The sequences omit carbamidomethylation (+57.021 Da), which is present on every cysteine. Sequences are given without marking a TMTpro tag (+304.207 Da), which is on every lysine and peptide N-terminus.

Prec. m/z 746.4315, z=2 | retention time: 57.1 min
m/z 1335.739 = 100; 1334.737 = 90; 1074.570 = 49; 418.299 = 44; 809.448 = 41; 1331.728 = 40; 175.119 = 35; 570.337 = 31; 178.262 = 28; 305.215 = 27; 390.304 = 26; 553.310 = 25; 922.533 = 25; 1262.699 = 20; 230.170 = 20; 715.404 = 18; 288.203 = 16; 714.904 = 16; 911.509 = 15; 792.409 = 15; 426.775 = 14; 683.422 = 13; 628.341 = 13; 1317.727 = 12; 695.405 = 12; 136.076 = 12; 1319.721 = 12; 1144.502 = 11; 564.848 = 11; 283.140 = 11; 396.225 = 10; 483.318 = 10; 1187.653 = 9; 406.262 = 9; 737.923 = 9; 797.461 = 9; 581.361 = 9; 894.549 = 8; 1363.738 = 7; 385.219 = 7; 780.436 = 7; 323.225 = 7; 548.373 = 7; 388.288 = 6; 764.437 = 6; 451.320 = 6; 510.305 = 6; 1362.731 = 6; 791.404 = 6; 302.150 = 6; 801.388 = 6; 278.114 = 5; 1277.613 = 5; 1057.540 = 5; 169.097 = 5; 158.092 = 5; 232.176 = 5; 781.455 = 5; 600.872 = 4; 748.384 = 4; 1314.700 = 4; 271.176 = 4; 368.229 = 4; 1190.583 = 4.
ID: IYNNIPANLR (90%)
Formula: C61[13C]7H111N17[15N]2O18
Calculated mass: 1490.8530 Da
Bonds covered: 7 of 9
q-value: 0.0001
From protein: ATP-dependent clpX-like chaperone, mitochondrial (Clpx, Q9JHS4)
Protein positions: 202-211
Species: Mus musculus
Order taken from the database: P6-N8
Peak assignments: 175.119 y1, 288.203 y2, 570.337 y5, 683.422 y6, 797.461 y7, 911.509 y8, 1074.570 y9, 418.299 b1, 581.361 b2, 695.405 b3, 809.448 b4, 922.533 b5, 158.092 y1-NH3, 271.176 y2-NH3, 385.219 y3-NH3, 553.310 y5-NH3, 780.436 y7-NH3, 1057.540 y9-NH3, 390.304 a1, 781.455 a4, 737.923 precursor-NH3++, 169.097 int. PA, 278.114 int. YN, 283.140 int. PAN, 396.225 int. NIPA, 136.076 imm Y, 305.215 whole tag

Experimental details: Organism(s): Mus musculus. Experimental condition: material: heart. Digestion enzyme: trypsin. Acquired on Orbitrap Fusion Lumos with HCD.